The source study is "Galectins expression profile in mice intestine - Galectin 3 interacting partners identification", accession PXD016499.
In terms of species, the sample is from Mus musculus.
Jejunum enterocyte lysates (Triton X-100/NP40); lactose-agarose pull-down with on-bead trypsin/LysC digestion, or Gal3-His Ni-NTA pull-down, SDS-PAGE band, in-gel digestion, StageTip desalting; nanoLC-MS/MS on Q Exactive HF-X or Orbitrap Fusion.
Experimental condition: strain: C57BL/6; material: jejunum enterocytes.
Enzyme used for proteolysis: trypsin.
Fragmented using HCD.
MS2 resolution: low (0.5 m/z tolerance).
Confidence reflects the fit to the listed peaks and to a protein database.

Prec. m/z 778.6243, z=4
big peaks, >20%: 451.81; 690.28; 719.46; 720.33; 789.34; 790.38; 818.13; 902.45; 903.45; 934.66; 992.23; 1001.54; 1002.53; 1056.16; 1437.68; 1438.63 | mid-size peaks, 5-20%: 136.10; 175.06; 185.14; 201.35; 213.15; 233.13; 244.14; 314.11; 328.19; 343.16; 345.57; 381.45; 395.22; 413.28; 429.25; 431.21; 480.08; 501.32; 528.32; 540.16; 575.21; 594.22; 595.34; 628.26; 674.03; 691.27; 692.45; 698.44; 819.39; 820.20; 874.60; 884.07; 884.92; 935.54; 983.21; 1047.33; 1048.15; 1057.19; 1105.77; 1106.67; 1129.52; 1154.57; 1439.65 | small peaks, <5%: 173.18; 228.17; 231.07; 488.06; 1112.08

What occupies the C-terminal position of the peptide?
Arginine, symbol R.

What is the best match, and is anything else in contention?
* RDSEMAVIVQDTETVPSVMDGKEYQAGR [near certain, 99%]

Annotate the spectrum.
y13(2+) 719.46, b8 902.45, b7 789.34, y18(2+) 992.23, b7+i 790.38, b8+i 903.45, y19(2+) 1056.16, y17(2+) 934.66, b6 690.28, b9 1001.54, b8(2+) 451.81, y13 1437.68, y16(2+) 884.07, a2 244.14, y15(2+) 819.39, b6+i 691.27, y10 1154.57, b7(2+) 395.22, b6(2+) 345.57, y20(2+) 1105.77, b9(2+) 501.32, y5 594.22, y4-H2O 413.28, y1 175.06, y4 431.21, Y immonium 136.10, b10 1129.52, b4 488.06

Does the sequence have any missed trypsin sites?
Missed after R1 and K22; count 2.

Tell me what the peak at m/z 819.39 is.
The ion at m/z 819.39 is y15(2+), corresponding to the last 15 residues (TVPSVMDGKEYQAGR), charge 2+.

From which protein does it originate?
Phospholipase D1 (Pld1, Q9Z280), residues 923 to 950.